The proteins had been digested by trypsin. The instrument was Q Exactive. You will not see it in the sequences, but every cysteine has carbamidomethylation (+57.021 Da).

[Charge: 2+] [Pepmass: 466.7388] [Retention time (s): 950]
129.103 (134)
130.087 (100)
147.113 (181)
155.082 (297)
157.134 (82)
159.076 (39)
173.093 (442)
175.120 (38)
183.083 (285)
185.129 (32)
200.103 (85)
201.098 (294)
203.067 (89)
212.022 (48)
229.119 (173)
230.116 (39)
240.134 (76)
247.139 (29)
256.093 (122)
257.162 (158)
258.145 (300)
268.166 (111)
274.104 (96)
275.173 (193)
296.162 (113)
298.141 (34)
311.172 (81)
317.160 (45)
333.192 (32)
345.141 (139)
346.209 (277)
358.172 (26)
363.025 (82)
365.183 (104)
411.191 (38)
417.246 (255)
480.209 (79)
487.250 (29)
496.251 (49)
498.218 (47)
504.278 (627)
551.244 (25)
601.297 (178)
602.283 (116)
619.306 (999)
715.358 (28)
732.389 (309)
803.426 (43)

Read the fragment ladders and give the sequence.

The precursor ion at m/z 466.7388 carries charge 2+, so its neutral mass is 931.463 Da.

y series, C-terminal end first, starting from the mass of water plus a proton (19.018):
y1 147.113: +128.095 = K
y2 275.173: +128.060 = Q
y3 346.209: +71.036 = A
y4 417.246: +71.037 = A
y5 504.278: +87.032 = S
y6 619.306: +115.028 = D
y7 732.389: +113.083 = L/I
y8 803.426: +71.037 = A
Interval from the last y ion to the full peptide (MH+): 129.04 = E

The matched peptide is EALDSAAQK, calculated mass 931.461 Da. Caveat: nothing in these steps tells L from I.

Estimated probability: 99%
Fragment ions: 129.103 y1-H2O | 130.087 y1-NH3 | 147.113 y1 | 157.134 AL-CO internal | 159.076 SA internal | 173.093 a2 | 185.129 AL internal | 200.103 AQ internal | 203.067 DS internal | 229.119 LD internal | 230.116 SAA internal | 256.093 DSA-H2O internal | 257.162 y2-H2O | 258.145 y2-NH3 | 274.104 DSA internal | 275.173 y2 | 296.162 b3-H2O | 345.141 DSAA internal | 346.209 y3 | 358.172 SAAQ internal | 411.191 b4-H2O | 417.246 y4 | 487.250 y5-NH3 | 498.218 b5-H2O | 504.278 y5 | 601.297 y6-H2O | 602.283 y6-NH3 | 619.306 y6 | 715.358 y7-NH3 | 732.389 y7 | 803.426 y8